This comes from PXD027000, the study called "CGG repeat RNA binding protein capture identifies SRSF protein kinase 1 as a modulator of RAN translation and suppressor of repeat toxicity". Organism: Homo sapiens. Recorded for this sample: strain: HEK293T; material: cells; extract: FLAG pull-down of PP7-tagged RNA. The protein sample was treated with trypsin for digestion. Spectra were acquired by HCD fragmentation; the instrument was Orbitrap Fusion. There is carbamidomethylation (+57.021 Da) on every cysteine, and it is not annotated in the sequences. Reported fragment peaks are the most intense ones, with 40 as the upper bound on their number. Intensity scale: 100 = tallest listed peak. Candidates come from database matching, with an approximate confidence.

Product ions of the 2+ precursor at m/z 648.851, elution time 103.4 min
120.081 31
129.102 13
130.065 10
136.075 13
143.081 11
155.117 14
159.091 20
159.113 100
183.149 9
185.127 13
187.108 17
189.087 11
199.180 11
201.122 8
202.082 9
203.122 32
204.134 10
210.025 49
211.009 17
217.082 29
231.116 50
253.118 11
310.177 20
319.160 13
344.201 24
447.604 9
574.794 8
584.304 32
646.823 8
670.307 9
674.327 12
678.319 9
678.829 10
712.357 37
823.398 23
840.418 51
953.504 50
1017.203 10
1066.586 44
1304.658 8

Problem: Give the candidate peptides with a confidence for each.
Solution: {"VMLLQQGLNDR(+10.01)": 0.99}

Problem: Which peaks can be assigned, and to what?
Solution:
y1+ 185.127
a2+ 203.122
b2+ 231.116
b3+ 344.201
y5+ 584.304
y6+ 712.357
y7-NH3+ 823.398
y7+ 840.418
y8+ 953.504
y9+ 1066.586

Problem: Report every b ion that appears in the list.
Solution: b2 and b3.